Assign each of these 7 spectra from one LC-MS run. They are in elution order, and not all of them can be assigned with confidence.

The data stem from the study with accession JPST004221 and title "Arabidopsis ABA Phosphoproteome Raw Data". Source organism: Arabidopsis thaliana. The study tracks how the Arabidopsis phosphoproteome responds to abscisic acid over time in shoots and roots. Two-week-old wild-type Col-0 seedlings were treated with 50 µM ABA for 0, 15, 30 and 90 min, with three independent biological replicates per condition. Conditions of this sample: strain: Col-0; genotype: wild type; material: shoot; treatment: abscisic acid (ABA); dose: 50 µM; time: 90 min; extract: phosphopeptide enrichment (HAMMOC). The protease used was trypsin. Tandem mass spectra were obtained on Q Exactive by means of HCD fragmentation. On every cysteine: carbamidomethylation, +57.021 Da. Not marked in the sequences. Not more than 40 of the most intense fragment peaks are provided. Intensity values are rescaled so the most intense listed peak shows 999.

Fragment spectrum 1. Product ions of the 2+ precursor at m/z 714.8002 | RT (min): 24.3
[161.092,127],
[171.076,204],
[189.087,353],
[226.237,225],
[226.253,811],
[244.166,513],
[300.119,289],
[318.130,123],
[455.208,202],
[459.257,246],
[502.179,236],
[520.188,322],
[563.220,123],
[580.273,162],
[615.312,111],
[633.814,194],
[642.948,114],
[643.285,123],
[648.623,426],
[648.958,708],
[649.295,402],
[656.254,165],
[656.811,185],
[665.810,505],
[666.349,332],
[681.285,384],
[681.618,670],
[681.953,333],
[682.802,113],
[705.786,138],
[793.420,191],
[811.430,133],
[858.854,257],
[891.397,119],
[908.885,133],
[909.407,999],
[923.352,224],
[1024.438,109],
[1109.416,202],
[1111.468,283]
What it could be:
#1 TSESDPVSS(ph)PNTK [moderate, 75%]
#2 TSESDPVS(ph)SPNTK [very low, 25%]
These differ only in where the modification sits.
Interpreted peaks under the best match: 161.092 a2, 171.076 b2-H2O, 189.087 b2, 300.119 b3-H2O, 318.130 b3, 455.208 y8++, 459.257 y4, 502.179 b5-H2O, 520.188 b5, 615.312 y6-H3PO4, 665.810 precursor-H3PO4++, 705.786 precursor-H2O++, 811.430 y8-H3PO4, 891.397 y8-H2O, 909.407 y8, 1024.438 y9, 1111.468 y10

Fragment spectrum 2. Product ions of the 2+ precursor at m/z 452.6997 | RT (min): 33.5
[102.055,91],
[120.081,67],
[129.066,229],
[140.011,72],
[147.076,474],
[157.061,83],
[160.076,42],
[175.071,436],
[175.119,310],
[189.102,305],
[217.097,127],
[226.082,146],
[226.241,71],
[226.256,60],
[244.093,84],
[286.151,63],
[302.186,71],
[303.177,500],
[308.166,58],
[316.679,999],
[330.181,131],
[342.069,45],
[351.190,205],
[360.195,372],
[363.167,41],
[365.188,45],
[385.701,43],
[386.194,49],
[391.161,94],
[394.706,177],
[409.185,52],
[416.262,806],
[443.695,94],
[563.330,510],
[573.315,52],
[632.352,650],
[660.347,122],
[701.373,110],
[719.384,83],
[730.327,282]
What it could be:
#1 SSS(ph)FLQR [very high, 99%]
Calculated mass: 903.3851 Da
Bonds covered: 6 of 6
Interpreted peaks: 120.081 Imm-F, 147.076 a2, 157.061 b2-H2O, 175.071 b2, 175.119 y1, 244.093 b3-H3PO4, 286.151 y2-NH3, 303.177 y2, 316.679 y5-H3PO4++, 342.069 b3, 360.195 y6-H3PO4++, 391.161 b4-H3PO4, 409.185 y6++, 416.262 y3, 443.695 precursor-H2O++, 563.330 y4, 632.352 y5-H3PO4, 719.384 y6-H3PO4, 730.327 y5

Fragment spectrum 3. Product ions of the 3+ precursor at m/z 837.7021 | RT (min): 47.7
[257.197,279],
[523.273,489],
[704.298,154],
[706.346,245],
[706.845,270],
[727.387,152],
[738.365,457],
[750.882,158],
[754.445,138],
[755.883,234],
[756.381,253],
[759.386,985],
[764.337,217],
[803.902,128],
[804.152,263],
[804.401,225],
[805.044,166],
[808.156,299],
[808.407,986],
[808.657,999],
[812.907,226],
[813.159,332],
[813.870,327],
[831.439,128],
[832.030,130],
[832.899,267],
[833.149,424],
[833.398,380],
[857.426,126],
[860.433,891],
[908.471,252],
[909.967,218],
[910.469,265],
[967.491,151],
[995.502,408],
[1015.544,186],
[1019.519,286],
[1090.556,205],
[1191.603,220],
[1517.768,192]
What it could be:
#1 SFDRES(ph)PSNLDSTSGISQPHNR [moderate, 65%]
#2 S(ph)FDRESPSNLDSTSGISQPHNR [very low, 15%]
#3 SFDRESPS(ph)NLDSTSGISQPHNR [very low, 5%]
These differ only in where the modification sits.
Interpreted peaks under the best match: 523.273 y4, 704.298 b6-H3PO4, 706.346 y13++, 706.845 y13++ isotope, 738.365 y6, 805.044 precursor-H3PO4+++, 832.030 precursor-NH3+++, 908.471 y8, 995.502 y9

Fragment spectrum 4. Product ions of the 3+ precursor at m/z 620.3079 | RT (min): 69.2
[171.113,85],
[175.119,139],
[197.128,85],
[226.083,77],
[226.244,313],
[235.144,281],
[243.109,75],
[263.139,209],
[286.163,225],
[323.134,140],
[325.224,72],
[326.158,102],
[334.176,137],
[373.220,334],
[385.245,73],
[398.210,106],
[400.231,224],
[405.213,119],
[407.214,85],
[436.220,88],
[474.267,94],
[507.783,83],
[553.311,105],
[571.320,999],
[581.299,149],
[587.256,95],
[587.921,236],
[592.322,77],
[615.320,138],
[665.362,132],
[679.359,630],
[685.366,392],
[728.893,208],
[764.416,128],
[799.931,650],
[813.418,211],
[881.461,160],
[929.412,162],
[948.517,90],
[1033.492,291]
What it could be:
#1 LGLTGPGS(ph)PSVQNPTPTR [high, 85%]
#2 LGLTGPGSPS(ph)VQNPTPTR [very low, 10%]
These differ only in where the modification sits.
Calculated mass: 1857.8986 Da
Bonds covered: 8 of 17
Protein's organism: Arabidopsis thaliana
Interpreted peaks under the best match: 171.113 b2, 175.119 y1, 243.109 internal QN, 286.163 y5++, 334.176 y6-H2O++, 373.220 y3, 385.245 b4, 398.210 y7-H2O++, 407.214 y7++, 474.267 y4, 553.311 y5-H2O, 571.320 y5, 665.362 b8-H3PO4, 685.366 y6, 813.418 y7, 929.412 b10-H2O, 948.517 b11-H3PO4

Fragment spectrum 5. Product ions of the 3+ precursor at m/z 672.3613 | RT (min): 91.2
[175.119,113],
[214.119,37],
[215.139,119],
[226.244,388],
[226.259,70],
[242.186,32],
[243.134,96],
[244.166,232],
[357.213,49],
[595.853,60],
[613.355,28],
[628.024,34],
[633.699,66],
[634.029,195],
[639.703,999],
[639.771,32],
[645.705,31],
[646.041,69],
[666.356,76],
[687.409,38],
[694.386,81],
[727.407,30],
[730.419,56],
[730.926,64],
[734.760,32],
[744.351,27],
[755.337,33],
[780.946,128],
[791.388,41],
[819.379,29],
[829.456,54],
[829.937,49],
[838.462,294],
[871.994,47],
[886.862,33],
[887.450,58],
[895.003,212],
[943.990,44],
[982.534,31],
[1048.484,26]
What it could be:
#1 KLDTSLS(ph)INLRPPPIDR [low, 45%]
#2 KLDTS(ph)LSINLRPPPIDR [low, 40%]
These differ only in where the modification sits.
Interpreted peaks under the best match: 175.119 y1, 242.186 b2, 357.213 b3, 595.853 y10++, 639.703 precursor-H3PO4+++, 666.356 precursor-H2O+++, 694.386 y6, 730.419 y13-H3PO4++, 730.926 y13-H3PO4++ isotope, 780.946 y14-H3PO4++, 829.937 y14++, 838.462 y15-H3PO4++, 871.994 b16-H3PO4++, 887.450 y15++, 895.003 y16-H3PO4++, 943.990 y16++

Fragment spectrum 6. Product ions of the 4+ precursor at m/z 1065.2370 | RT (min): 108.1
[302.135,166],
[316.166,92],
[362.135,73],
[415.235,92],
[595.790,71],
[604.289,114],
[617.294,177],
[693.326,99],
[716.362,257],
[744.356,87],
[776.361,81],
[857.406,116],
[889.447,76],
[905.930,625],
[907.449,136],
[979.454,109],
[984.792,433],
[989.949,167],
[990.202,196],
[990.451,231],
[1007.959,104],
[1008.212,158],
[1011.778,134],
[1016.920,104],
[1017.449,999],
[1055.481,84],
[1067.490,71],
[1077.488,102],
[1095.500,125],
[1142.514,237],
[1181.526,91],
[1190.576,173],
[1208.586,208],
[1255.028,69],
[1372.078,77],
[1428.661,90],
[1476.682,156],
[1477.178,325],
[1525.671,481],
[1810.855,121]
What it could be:
#1 TEAPAFVYDTLPPLSFSDSNQS(ph)PPPTHEESHQYSVFR [low, 55%]
#2 TEAPAFVYDTLPPLSFSDS(ph)NQSPPPTHEESHQYSVFR [very low, 15%]
#3 TEAPAFVYDTLPPLSFS(ph)DSNQSPPPTHEESHQYSVFR [very low, 15%]
These differ only in where the modification sits.
Interpreted peaks under the best match: 302.135 b3, 316.166 internal PAF, 415.235 internal PAFV, 604.289 y15+++, 617.294 b6, 693.326 internal PAFVYD, 716.362 b7, 857.406 y14++, 905.930 y15++, 989.949 y34++++, 990.202 y34++++ isotope, 990.451 y34++++ 2nd isotope, 1017.449 y26+++, 1077.488 b10-H2O, 1095.500 b10, 1181.526 y30+++, 1190.576 b11-H2O, 1208.586 b11, 1255.028 y21++, 1372.078 y23++, 1476.682 y26-H3PO4++, 1477.178 y26-H3PO4++ isotope, 1525.671 y26++, 1810.855 y15

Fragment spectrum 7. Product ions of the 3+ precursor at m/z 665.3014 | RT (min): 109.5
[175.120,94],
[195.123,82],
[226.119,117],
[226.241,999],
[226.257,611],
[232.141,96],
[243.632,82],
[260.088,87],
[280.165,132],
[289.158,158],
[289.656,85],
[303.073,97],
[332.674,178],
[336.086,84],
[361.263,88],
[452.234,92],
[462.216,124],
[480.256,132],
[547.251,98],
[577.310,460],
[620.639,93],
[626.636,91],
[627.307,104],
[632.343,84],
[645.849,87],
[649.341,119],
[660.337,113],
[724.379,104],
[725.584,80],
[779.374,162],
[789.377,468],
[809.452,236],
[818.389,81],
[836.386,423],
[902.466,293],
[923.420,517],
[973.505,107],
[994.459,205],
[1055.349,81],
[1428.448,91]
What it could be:
#1 S(ph)YSNLLELASGDSPTFGR [moderate, 70%]
#2 SYS(ph)NLLELASGDSPTFGR [very low, 25%]
These differ only in where the modification sits.
Interpreted peaks under the best match: 175.120 y1, 232.141 y2, 260.088 internal SGD, 289.158 y5++, 303.073 a2, 332.674 y6++, 462.216 y9++, 480.256 y4, 547.251 b5-H3PO4, 577.310 y5, 660.337 b6-H3PO4, 779.374 y7, 789.377 b7-H3PO4, 818.389 y8-H2O, 836.386 y8, 902.466 b8-H3PO4, 923.420 y9, 973.505 b9-H3PO4, 994.459 y10